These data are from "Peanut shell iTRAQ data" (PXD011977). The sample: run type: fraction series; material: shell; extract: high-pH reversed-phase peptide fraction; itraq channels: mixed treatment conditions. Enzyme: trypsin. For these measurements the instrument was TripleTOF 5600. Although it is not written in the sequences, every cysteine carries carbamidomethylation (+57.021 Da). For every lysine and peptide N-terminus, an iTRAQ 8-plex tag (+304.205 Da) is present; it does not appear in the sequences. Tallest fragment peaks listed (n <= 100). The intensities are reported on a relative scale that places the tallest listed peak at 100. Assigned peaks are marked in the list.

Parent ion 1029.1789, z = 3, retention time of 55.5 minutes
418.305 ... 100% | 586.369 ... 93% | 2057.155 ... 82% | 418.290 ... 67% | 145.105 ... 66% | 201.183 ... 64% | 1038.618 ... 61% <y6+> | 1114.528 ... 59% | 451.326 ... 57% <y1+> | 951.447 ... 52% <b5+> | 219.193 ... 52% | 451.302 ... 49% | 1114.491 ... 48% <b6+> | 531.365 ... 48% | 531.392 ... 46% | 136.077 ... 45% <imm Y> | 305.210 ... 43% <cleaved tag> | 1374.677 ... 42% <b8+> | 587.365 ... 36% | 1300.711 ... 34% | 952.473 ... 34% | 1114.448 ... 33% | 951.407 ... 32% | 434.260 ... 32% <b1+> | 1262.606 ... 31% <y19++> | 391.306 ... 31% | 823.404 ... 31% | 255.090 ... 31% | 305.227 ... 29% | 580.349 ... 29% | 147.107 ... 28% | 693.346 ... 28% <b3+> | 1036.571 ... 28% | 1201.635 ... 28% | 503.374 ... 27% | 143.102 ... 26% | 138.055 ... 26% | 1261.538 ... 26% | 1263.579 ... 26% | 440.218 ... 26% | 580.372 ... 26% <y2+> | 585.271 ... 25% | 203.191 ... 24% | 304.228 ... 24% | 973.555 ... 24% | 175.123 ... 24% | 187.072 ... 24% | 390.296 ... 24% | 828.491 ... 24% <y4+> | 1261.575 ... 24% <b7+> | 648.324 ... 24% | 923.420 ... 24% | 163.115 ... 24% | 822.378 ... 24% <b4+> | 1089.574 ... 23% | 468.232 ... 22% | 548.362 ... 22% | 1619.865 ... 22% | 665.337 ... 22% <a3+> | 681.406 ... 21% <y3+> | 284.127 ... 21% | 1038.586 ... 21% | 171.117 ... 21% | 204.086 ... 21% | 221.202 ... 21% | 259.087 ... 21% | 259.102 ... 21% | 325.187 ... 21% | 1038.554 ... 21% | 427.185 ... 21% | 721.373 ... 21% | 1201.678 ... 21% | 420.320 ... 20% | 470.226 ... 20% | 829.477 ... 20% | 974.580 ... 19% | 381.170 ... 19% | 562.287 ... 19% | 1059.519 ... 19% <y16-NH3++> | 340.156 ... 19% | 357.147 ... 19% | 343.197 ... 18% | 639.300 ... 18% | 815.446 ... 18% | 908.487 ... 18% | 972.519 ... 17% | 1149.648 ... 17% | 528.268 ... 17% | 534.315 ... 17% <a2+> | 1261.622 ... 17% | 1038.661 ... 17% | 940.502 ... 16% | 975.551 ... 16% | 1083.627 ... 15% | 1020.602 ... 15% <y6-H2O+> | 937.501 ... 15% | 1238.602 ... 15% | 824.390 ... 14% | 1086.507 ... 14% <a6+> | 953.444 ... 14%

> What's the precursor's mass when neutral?
Computed: 3084.515 Da. Method: (m/z − 1.00728) × 3.

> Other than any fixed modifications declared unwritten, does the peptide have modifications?
No.

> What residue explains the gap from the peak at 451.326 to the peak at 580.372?
A gap of 129.046 fits glutamate (E), residue mass 129.043.

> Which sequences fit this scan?
EQMEEYFIGELDTSAPIFTEK
Probability: 0.99

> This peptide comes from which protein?
Cytochrome b5 heme-binding domain-containing protein (Ahy_A05g024113, A0A445D573), residues 70 to 90 (other genes whose proteins hold it: 1).